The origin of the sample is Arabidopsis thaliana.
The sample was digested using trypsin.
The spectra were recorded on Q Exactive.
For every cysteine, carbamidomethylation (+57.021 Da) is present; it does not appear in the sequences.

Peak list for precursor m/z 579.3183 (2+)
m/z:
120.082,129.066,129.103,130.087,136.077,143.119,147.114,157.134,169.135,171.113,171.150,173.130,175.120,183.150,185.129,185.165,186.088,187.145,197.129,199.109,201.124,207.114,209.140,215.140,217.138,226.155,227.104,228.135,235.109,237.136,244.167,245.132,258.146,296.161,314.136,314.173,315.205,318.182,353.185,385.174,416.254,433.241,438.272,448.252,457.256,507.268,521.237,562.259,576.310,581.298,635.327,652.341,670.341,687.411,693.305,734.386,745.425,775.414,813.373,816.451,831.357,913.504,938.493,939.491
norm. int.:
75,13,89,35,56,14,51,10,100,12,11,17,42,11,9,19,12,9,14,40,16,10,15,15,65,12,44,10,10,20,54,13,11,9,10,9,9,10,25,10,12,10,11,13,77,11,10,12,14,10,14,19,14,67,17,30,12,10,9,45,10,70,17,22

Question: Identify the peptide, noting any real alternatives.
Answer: LMPESALTAPK
ID confidence: confident

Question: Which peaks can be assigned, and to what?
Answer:
y1	147.11
y2	244.17
y3	315.21
y4	416.25
y7	687.41
y8	816.45
y9	913.50
y9^2+	457.26
b2	245.13
y1-H2O	129.10
y1-NH3	130.09
y2-H2O	226.16
y9-H2O^2+	448.25
a2	217.14
internal-PES	314.14
internal-PESA	385.17

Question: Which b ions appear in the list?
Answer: b2.